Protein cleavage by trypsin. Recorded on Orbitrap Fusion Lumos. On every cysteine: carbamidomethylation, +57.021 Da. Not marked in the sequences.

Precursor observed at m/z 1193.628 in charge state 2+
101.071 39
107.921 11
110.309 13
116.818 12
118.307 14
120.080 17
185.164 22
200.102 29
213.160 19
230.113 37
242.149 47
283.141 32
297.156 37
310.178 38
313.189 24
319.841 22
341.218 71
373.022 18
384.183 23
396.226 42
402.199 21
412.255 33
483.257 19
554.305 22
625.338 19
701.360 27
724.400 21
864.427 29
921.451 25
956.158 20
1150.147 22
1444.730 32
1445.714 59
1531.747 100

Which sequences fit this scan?
1. VLQATTQISPAQVQGYFMLYK | secure

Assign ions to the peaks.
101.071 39 imm(Q)
107.921 11 ?
110.309 13 ?
116.818 12 ?
118.307 14 ?
120.080 17 imm(F)
185.164 22 a2
200.102 29 int(QA)
213.160 19 b2
230.113 37 int(TQ)
242.149 47 int(LQ)
283.141 32 ?
297.156 37 int(PAQ)
310.178 38 y2
313.189 24 int(LQA)
319.841 22 ?
341.218 71 b3
373.022 18 ?
384.183 23 ?
396.226 42 int(PAQV)
402.199 21 int(QATT)
412.255 33 b4
483.257 19 ?
554.305 22 y4
625.338 19 ?
701.360 27 y5
724.400 21 b7-H2O
864.427 29 y6
921.451 25 y7
956.158 20 ?
1150.147 22 ?
1444.730 32 y12
1445.714 59 ?
1531.747 100 y13

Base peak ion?
The peak at m/z 1531.747 comes from y13, that is, the last 13 residues (SPAQVQGYFMLYK), charge 1+.

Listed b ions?
b2, b3 and b4.

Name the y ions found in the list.
y2, y4, y5, y6, y7, y12 and y13.